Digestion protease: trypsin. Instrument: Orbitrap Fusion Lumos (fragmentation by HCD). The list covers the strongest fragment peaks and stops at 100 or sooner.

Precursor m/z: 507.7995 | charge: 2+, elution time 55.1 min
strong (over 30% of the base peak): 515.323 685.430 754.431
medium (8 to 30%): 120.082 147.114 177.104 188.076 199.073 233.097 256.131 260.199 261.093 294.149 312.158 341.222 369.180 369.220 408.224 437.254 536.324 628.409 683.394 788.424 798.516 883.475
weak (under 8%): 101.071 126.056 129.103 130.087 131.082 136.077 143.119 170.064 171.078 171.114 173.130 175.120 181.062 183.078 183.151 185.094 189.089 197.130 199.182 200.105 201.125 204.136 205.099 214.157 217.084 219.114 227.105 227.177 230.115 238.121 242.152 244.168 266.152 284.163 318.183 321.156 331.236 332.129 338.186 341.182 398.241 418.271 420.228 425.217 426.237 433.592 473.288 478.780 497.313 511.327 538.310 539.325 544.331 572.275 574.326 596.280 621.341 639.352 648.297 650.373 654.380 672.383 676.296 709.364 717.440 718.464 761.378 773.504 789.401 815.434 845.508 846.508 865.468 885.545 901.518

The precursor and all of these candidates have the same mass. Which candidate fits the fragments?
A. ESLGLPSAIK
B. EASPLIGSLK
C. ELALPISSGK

Option A. Matched b and y fragment ions: 10 for A, 3 for B and 3 for C.

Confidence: confident
Marked peaks:
515.323	y5
685.430	y7
312.158	b3-H2O
369.180	b4-H2O
256.131	int(PSA)
798.516	y8
628.409	y6
199.073	b2-H2O
147.114	y1
260.199	y2
189.089	a2
217.084	b2
418.271	y4
238.121	int(PSA-H2O)
331.236	y3
129.103	y1-H2O
497.313	y5-H2O
130.087	y1-NH3
885.545	y9